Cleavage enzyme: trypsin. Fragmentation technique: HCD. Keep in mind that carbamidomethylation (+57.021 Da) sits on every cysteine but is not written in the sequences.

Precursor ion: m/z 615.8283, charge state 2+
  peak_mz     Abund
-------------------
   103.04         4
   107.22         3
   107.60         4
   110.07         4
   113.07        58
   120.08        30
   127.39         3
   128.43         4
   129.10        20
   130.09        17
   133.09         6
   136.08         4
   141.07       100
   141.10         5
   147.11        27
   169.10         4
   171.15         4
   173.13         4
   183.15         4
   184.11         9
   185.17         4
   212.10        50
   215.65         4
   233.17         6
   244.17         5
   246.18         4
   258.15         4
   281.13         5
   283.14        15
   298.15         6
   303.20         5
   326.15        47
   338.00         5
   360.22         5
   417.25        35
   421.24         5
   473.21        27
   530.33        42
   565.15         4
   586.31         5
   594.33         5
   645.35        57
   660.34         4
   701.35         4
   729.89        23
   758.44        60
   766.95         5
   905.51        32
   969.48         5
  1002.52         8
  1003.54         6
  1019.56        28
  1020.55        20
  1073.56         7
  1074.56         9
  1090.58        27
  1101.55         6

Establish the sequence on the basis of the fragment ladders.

Neutral precursor mass: 1229.642 Da, from m/z 615.8283 at charge 2+.

In the y series, reading runs from the C-terminus and begins at water plus a proton (19.018):
y1 147.11: +128.09 = K
y2 246.18: +99.07 = V
y3 303.20: +57.02 = G
y4 360.22: +57.02 = G
y5 417.25: +57.03 = G
y6 530.33: +113.08 = L/I
y7 645.35: +115.02 = D
y8 758.44: +113.09 = L/I
y9 905.51: +147.07 = F
y10 1019.56: +114.05 = N
y11 1090.58: +71.02 = A
How far from the last y ion to MH+? 140.07 = P with the terminal +43.01

b-ion ladder, read starting at the N-terminus, from a single proton (1.007):
b1 141.07: +140.06 = P with the terminal +43.01
b2 212.10: +71.03 = A
b3 326.15: +114.05 = N
b4 473.21: +147.06 = F
b5 586.31: +113.10 = L/I

The peptide (+43.01)-PANFLDLGGGVK is the match, with a theoretical mass of 1229.640 Da. The masses do not tell L from I, so that choice is not read from the ladders.

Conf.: 0.99
Peak labels: 147.11 [y1], 246.18 [y2], 303.20 [y3], 360.22 [y4], 417.25 [y5], 530.33 [y6], 645.35 [y7], 758.44 [y8], 905.51 [y9], 1019.56 [y10], 1090.58 [y11], 141.07 [b1], 212.10 [b2], 326.15 [b3], 473.21 [b4], 586.31 [b5], 129.10 [y1-H2O], 130.09 [y1-NH3], 1002.52 [y10-NH3], 1073.56 [y11-NH3], 113.07 [a1], 184.11 [a2], 298.15 [a3], 120.08 [F immonium], 1074.56 [y11-NH3 isotope]